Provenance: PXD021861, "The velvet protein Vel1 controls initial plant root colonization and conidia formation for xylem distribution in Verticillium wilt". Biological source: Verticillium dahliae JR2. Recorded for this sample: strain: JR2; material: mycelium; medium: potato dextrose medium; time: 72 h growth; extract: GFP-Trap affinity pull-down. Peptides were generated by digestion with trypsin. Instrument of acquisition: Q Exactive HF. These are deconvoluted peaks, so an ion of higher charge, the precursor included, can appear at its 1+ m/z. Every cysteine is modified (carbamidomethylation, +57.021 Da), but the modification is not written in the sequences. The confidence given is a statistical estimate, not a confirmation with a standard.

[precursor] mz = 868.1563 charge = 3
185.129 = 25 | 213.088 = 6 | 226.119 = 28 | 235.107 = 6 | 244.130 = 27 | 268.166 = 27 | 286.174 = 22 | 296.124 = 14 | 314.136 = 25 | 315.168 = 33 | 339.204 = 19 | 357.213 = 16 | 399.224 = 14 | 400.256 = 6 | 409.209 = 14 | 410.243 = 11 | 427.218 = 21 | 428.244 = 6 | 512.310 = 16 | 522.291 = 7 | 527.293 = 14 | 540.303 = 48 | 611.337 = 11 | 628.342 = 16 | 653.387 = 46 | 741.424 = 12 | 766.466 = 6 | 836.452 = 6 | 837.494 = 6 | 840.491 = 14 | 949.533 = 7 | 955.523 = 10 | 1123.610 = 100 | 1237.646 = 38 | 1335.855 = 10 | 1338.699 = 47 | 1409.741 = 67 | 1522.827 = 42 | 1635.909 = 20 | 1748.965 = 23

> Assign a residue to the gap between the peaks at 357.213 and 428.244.
The separation is 71.031, consistent with alanine (A) at residue mass 71.037.

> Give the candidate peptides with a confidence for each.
{"IATAAPDTILIIATNPADVLTHAATK": "high"}

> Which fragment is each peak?
527.293  y5
628.342  y6
741.424  y7
840.491  y8
955.523  y9
1123.610  y11
1237.646  y12
1338.699  y13
1409.741  y14
1522.827  y15
1635.909  y16
1748.965  y17
185.129  b2
286.174  b3
357.213  b4
428.244  b5
268.166  b3-H2O
339.204  b4-H2O
410.243  b5-H2O
836.452  b9-H2O
949.533  b10-H2O
400.256  a5
213.088  internal-PD
226.119  internal-ATA-H2O
244.130  internal-ATA
296.124  internal-PDT-H2O
314.136  internal-PDT
315.168  internal-ATAA
399.224  internal-ADVL
427.218  internal-PDTI
540.303  internal-PDTIL
653.387  internal-PDTILI

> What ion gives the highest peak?
m/z 1123.610 is due to y11, that is, the last 11 residues (PADVLTHAATK), charge 1+.

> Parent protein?
L-lactate dehydrogenase (VDGE_02077, A0A444RXW3), residues 116 to 141; number of other genes with the same peptide: 1.